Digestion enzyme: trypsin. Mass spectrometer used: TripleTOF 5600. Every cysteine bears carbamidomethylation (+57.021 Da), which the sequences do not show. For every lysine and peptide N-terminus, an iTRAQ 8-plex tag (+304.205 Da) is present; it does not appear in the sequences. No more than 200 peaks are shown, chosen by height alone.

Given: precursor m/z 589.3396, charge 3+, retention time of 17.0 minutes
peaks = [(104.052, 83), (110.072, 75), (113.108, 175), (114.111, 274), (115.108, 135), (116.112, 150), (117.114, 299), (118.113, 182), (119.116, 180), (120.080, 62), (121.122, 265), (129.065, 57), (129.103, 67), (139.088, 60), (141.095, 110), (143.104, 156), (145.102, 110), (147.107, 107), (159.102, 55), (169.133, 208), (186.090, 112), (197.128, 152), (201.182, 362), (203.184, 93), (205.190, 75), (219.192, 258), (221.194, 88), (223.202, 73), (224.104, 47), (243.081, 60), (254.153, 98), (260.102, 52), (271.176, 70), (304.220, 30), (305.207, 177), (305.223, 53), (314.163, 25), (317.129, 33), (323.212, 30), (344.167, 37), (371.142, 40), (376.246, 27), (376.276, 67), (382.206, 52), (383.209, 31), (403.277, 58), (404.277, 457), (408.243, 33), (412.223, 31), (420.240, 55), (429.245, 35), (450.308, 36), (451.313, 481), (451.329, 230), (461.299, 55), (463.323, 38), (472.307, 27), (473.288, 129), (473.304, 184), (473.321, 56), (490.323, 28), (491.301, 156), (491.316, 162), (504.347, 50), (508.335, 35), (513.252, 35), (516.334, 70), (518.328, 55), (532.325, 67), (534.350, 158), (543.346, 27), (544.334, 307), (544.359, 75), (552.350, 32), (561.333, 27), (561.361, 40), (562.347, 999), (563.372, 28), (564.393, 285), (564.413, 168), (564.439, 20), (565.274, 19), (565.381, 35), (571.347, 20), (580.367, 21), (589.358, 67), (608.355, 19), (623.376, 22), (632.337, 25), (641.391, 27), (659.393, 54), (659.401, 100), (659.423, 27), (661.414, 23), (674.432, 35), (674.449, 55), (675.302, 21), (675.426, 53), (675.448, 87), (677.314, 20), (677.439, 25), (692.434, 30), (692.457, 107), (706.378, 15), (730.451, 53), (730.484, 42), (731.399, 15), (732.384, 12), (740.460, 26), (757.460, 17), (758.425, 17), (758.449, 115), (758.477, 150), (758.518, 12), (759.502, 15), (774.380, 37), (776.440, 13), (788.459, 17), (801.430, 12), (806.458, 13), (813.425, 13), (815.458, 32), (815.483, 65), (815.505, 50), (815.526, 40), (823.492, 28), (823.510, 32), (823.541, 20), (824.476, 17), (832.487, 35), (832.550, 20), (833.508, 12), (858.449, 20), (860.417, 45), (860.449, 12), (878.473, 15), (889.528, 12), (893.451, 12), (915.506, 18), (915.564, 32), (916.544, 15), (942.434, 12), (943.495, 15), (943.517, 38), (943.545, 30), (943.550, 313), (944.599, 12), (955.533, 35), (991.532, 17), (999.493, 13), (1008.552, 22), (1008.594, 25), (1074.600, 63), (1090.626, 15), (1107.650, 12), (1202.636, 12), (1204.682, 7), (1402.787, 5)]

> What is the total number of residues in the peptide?
Length: 11 residues.

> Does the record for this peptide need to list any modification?
Modifications to report: none.

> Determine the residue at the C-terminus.
That is lysine (K).

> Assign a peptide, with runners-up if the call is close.
1. VSAPVGQMQLK | 0.99

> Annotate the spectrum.
m/z 104.05: Imm-M
m/z 113.11: reporter ion
m/z 114.11: reporter ion
m/z 115.11: reporter ion
m/z 116.11: reporter ion
m/z 117.11: reporter ion
m/z 118.11: reporter ion
m/z 119.12: reporter ion
m/z 121.12: reporter ion
m/z 169.13: PV-CO internal
m/z 197.13: PV internal
m/z 382.21: PVGQ internal
m/z 404.28: b1
m/z 451.31: y1
m/z 463.32: a2
m/z 473.30: b2-H2O
m/z 491.32: b2
m/z 534.35: a3
m/z 544.33: b3-H2O
m/z 562.35: b3
m/z 564.39: y2
m/z 641.39: b4-H2O
m/z 659.40: b4
m/z 674.45: y3-H2O
m/z 675.43: y3-NH3
m/z 692.46: y3
m/z 740.46: b5-H2O
m/z 758.48: b5
m/z 806.46: y4-NH3
m/z 815.48: b6
m/z 823.51: y4
m/z 943.55: b7
m/z 991.53: y6-NH3
m/z 1008.59: y6
m/z 1074.60: b8
m/z 1090.63: y7-NH3
m/z 1107.65: y7
m/z 1202.64: b9
m/z 1204.68: y8

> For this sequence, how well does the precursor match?
Referenced to the computed m/z of 589.3533, the error is -23.3 ppm.

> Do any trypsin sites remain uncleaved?
It has none.

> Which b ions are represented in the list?
b1, b2, b3, b4, b5, b6, b7, b8 and b9.